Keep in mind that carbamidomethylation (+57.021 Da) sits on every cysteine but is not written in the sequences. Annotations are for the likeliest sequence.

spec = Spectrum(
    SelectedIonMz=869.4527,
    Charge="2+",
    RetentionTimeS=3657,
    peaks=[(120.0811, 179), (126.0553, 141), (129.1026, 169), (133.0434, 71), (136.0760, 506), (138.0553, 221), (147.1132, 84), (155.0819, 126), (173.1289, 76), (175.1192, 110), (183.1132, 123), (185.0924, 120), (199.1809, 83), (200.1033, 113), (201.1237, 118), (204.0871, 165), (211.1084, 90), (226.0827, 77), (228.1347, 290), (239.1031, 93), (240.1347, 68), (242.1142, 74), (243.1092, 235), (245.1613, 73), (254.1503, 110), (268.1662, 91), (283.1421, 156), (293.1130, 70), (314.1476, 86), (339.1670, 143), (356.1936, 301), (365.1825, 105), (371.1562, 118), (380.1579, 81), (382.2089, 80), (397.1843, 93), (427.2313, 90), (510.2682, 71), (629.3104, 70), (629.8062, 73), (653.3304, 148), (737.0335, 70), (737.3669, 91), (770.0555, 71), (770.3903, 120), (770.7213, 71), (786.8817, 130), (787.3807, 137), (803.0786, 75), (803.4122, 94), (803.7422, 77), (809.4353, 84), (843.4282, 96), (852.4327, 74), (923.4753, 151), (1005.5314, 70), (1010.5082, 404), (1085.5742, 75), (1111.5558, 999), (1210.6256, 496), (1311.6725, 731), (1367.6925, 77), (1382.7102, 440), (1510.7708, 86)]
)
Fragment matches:
120.0811 Imm-F
136.0760 Imm-Y
155.0819 int. PG
173.1289 int. TV-CO
183.1132 int. TV-H2O
200.1033 int. QA
201.1237 int. TV
211.1084 b2-NH3
228.1347 b2
239.1031 y2
243.1092 int. NQ
268.1662 int. PGL
314.1476 int. NQA
339.1670 b3-NH3
356.1936 b3
427.2313 b4
510.2682 b5-H2O
653.3304 y6
809.4353 y7
923.4753 y8
1010.5082 y9
1085.5742 b10
1111.5558 y10
1210.6256 y11
1311.6725 y12
1382.7102 y13
1510.7708 y14
Shortlist: {"LNQATVTSNRPGLFYG": 0.99}
Monoisotopic mass: 1736.8846 Da
Precursor mass error: +3.6 ppm
Share of listed intensity explained: 63%
Bond coverage: 10 of 15
Precursor neutral mass: 1736.891 Da
Termini: one end was not made by the enzyme

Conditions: The peptides come from proteins digested with trypsin. Measured on Orbitrap Fusion Lumos (HCD).